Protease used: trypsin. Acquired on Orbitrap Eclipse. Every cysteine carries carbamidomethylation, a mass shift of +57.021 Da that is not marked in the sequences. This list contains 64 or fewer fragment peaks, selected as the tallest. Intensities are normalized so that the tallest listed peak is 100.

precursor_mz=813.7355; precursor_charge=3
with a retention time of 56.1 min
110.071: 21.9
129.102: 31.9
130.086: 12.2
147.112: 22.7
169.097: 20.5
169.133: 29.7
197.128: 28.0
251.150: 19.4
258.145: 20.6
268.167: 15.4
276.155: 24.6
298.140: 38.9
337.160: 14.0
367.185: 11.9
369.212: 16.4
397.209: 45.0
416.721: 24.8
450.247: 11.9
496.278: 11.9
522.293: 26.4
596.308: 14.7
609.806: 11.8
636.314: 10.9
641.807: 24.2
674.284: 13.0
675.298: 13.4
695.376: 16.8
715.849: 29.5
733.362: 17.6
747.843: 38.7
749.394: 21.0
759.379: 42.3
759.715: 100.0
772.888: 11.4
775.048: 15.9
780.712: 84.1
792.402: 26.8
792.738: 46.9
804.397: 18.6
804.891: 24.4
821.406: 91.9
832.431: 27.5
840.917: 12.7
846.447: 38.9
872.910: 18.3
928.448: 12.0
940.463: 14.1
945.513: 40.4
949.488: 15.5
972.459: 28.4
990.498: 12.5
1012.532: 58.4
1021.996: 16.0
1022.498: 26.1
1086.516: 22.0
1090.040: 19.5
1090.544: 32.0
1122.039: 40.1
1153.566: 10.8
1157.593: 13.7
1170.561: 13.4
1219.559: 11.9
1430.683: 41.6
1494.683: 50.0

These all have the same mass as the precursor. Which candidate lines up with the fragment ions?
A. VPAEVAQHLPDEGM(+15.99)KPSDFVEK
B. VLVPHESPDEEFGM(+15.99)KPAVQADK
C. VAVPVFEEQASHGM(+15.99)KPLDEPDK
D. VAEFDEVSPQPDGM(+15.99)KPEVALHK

A (VPAEVAQHLPDEGM(+15.99)KPSDFVEK).

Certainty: 0.99
Labelled peaks: 110.071 (immonium H), 129.102 (y1-H2O), 130.086 (y1-NH3), 147.112 (y1), 169.097 (internal PA), 169.133 (a2), 197.128 (b2), 251.150 (internal HL), 258.145 (y2-H2O), 268.167 (b3), 276.155 (y2), 298.140 (internal PAE), 337.160 (internal AQH), 369.212 (a4), 397.209 (b4), 416.721 (b8 2+), 450.247 (internal AQHL), 496.278 (b5), 522.293 (y4), 596.308 (internal PAEVAQ), 609.806 (y11-CH4SO 2+), 641.807 (y11 2+), 674.284 (internal PDEGM(+15.99)K), 675.298 (internal PSDFVE), 695.376 (b7), 715.849 (y13-CH4SO 2+), 747.843 (y13 2+), 780.712 (y21 3+), 792.402 (parent-CH4SO 3+), 792.738 (parent-CH4SO 3+ iso1), 804.397 (y14 2+), 804.891 (y14 2+ iso1), 821.406 (y7), 832.431 (b8), 840.917 (y15-CH4SO 2+), 872.910 (y15 2+), 940.463 (y17-CH4SO 2+), 945.513 (b9), 949.488 (y8), 972.459 (y17 2+), 1021.996 (y18 2+), 1022.498 (y18 2+ iso1), 1086.516 (y19 2+), 1090.040 (y20-CH4SO 2+), 1090.544 (y20-CH4SO 2+ iso1), 1122.039 (y20 2+), 1153.566 (y10), 1157.593 (b11), 1170.561 (y21 2+), 1430.683 (y13-CH4SO), 1494.683 (y13)